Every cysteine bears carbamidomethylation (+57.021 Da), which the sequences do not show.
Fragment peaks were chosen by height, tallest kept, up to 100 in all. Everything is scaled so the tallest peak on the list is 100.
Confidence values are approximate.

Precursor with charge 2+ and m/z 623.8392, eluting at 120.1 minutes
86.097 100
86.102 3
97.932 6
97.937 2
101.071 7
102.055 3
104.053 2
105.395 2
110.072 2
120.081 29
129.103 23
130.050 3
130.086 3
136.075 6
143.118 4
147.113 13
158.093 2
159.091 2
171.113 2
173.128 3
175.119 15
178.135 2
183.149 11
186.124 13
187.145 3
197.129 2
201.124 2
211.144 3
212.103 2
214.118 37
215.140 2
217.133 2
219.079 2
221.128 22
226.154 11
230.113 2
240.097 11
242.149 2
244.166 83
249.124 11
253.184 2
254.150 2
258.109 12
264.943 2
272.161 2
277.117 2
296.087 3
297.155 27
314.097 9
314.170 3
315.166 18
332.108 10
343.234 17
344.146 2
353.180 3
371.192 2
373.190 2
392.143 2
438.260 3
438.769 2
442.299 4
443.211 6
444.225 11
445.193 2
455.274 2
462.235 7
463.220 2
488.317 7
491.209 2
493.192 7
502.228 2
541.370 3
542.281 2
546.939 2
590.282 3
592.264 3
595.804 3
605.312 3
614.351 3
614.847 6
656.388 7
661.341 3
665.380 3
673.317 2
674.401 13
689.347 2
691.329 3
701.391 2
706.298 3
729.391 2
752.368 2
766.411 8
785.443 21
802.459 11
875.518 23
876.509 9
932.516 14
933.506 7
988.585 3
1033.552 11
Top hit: (carb)-GITFEDVVVPK (85%)
Elemental formula: C57H91N13O18 | Error: +2.7 ppm | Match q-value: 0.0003 | Precursor neutral mass: 1245.664 Da
Peak assignments: 86.097: imm. L/I, 102.055: imm. E, 120.081: imm. F, 129.103: y1-H2O+, 130.086: y1-NH3+, 147.113: y1+, 186.124: a2+, 187.145: internal IT-CO, 197.129: internal VP, 214.118: b2+, 215.140: internal IT, 221.128: internal TF-CO, 226.154: y2-H2O+, 244.166: y2+, 249.124: internal TF, 277.117: internal FE, 297.155: b3-H2O+, 314.170: internal DVV, 315.166: b3+, 343.234: y3+, 344.146: internal EDV, 392.143: internal FED, 442.299: y4+, 443.211: internal EDVV, 444.225: b4-H2O+, 462.235: b4+, 491.209: internal FEDV, 493.192: internal TFED, 541.370: y5+, 656.388: y6+, 706.298: b6+, 785.443: y7+, 932.516: y8+, 1033.552: y9+

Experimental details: Source species: Nematostella vectensis. The proteins were cleaved with trypsin. The spectra come from Q Exactive, and fragmentation was by HCD.